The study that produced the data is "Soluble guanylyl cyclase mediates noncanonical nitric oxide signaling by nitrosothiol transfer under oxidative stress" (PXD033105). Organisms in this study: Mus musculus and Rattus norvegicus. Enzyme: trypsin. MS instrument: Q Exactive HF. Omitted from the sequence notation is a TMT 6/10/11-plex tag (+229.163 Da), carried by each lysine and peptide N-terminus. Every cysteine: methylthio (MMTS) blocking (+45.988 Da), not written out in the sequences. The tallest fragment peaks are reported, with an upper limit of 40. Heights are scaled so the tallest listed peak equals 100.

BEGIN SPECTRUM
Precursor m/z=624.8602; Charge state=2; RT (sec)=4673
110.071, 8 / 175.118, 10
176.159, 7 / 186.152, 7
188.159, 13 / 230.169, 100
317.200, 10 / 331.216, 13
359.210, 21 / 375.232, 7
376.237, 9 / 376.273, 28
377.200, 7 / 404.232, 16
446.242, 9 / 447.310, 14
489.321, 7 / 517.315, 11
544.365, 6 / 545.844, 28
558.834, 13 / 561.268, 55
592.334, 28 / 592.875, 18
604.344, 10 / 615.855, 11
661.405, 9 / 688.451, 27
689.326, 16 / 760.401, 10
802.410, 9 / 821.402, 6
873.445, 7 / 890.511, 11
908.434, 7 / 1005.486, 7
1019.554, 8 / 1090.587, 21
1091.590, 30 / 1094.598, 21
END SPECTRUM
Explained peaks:
m/z 376.273: y1+ +K
m/z 447.310: y2+ +A
m/z 688.451: y4+ +QL
m/z 890.511: y6+ +SD
m/z 359.210: b1+ +E
m/z 446.242: b2+ +S
m/z 561.268: b3+ +D
m/z 689.326: b4+ +Q
m/z 802.410: b5+ +L
m/z 873.445: b6+ +A
m/z 331.216: a1+
m/z 615.855: precursor-H2O++
m/z 230.169: tag ion
Peptide call: ESDQLAK [99%]
Modifications: only the fixed ones; Calculated mass: 1247.7127 Da; Share of listed intensity explained: 49%; Cleavages seen: 6 of 6; From protein: Nuclear pore complex protein Nup153 (Nup153, P49791); Organism: Rattus norvegicus; Neutral mass: 1247.706 Da; Order taken from the database: none